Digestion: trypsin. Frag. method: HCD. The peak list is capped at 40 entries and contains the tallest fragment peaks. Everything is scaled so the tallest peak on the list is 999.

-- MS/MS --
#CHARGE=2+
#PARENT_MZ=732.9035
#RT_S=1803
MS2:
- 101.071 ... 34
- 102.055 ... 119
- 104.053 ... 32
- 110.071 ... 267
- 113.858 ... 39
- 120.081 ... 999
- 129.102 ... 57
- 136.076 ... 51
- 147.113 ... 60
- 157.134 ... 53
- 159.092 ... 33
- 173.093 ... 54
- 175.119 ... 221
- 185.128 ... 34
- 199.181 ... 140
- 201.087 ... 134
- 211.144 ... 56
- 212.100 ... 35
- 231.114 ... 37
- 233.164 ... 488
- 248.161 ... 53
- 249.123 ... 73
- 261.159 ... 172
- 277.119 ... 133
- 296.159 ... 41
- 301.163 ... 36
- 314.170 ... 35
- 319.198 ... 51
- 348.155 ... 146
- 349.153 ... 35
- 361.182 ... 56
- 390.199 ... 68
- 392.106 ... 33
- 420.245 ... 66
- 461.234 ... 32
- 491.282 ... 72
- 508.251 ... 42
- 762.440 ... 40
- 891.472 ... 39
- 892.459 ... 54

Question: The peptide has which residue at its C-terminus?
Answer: Lysine (K)

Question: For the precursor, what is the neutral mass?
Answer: M = (m/z − 1.00728) × 2 = 1463.792 Da.

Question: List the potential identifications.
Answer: IFEALESALATATK
Conf.: 99%

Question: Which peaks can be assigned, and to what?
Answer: 147.113 (y1), 248.161 (y2), 319.198 (y3), 420.245 (y4), 491.282 (y5), 762.440 (y8), 891.472 (y9), 261.159 (b2), 390.199 (b3), 461.234 (b4), 129.102 (y1-H2O), 233.164 (a2), 157.134 (int. AL-CO), 173.093 (int. AT), 185.128 (int. AL), 201.087 (int. EA), 249.123 (int. FE-CO), 277.119 (int. FE), 296.159 (int. EAL-H2O), 314.170 (int. EAL), 348.155 (int. FEA), 102.055 (imm. E), 120.081 (imm. F)